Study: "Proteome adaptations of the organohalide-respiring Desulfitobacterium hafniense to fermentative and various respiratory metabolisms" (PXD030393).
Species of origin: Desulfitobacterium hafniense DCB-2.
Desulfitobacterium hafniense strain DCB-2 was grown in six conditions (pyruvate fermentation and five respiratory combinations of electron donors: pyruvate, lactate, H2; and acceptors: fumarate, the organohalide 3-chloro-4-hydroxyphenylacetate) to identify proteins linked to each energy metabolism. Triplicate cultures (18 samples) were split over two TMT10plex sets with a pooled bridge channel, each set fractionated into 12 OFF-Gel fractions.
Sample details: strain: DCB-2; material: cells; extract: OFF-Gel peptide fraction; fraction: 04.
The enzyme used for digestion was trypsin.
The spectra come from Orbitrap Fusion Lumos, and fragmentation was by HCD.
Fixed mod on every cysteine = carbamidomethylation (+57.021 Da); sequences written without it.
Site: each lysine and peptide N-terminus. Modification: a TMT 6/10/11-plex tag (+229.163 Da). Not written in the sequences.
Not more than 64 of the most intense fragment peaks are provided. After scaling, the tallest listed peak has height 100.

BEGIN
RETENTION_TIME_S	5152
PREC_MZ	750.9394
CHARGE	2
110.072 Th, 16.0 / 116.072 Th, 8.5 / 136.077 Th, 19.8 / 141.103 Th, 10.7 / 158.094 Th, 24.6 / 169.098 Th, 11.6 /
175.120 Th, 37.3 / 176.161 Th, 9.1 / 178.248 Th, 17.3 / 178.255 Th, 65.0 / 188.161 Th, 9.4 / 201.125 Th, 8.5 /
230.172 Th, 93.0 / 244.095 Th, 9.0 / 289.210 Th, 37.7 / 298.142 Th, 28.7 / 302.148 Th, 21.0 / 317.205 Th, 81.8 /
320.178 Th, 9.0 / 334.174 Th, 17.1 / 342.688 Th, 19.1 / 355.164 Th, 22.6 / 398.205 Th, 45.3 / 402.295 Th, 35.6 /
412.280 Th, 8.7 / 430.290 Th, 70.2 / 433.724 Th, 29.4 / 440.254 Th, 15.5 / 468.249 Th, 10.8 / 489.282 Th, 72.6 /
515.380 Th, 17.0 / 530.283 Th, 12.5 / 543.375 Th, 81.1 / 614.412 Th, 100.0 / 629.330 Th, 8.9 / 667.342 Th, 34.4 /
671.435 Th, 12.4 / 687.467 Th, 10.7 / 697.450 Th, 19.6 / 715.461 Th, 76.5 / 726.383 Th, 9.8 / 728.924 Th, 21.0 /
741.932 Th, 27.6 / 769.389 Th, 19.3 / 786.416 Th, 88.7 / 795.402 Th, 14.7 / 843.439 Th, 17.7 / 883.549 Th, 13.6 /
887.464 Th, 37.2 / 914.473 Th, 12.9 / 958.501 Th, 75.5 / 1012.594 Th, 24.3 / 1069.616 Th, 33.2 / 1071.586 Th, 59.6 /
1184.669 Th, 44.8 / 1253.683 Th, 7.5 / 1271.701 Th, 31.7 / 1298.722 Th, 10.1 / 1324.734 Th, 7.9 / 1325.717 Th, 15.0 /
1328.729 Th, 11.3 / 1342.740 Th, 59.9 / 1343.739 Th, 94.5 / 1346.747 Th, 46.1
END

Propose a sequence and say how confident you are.
SLLATPAEGLSGR
ID confidence: confident

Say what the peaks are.
175.120 y1; 489.282 y5; 786.416 y8; 887.464 y9; 958.501 y10; 1071.586 y11; 1184.669 y12; 317.205 b1; 430.290 b2; 543.375 b3; 614.412 b4; 715.461 b5; 883.549 b7; 1012.594 b8; 1069.616 b9; 158.094 y1-17; 302.148 y3-17; 769.389 y8-17; 412.280 b2-18; 697.450 b5-18; 289.210 a1; 402.295 a2; 515.380 a3; 687.467 a5; 741.932 parent-18^2; 141.103 internal PA-28; 169.098 internal PA; 201.125 internal LS; 298.142 internal PAE; 355.164 internal PAEG; 468.249 internal PAEGL; 230.172 cleaved tag

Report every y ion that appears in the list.
y1, y5, y8, y9, y10, y11 and y12.